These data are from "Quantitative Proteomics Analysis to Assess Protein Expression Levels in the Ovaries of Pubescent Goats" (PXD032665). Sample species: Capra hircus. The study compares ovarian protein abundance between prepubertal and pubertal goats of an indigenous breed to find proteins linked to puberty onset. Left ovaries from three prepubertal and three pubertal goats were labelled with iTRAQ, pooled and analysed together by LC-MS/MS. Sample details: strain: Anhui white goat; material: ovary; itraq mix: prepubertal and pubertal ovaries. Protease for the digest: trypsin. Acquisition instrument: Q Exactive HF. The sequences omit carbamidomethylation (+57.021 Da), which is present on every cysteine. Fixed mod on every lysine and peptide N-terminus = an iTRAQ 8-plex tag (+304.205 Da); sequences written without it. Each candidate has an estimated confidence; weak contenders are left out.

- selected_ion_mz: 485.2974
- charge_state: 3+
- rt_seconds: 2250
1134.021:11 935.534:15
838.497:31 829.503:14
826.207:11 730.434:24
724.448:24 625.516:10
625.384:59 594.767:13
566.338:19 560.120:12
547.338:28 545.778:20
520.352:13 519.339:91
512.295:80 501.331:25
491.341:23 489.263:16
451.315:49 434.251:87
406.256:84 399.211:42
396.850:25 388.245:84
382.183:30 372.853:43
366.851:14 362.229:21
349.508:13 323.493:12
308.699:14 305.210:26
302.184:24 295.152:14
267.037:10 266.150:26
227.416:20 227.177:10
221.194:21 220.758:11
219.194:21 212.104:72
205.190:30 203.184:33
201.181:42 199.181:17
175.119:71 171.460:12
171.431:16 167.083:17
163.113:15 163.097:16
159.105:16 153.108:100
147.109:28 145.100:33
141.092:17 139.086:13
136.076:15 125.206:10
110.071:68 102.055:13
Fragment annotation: 175.12 -> y1, 399.21 -> y3, 512.30 -> y4, 625.38 -> y5, 724.45 -> y6, 838.50 -> y7, 935.53 -> y8, 406.26 -> b1, 519.34 -> b2, 730.43 -> b4, 829.50 -> b5, 295.15 -> y2-NH3, 382.18 -> y3-NH3, 501.33 -> b2-H2O, 491.34 -> a2, 110.07 -> imm H
Proposed peptide: TIPNVIISHR (prob. 99%)
Chemical formula: C58[13C]7H112N19[15N]O17 | Monoisotopic mass: 1452.8720 Da | Precursor error: -1.1 ppm | Bonds covered: 8 of 9 | Observed mass: 1452.870 Da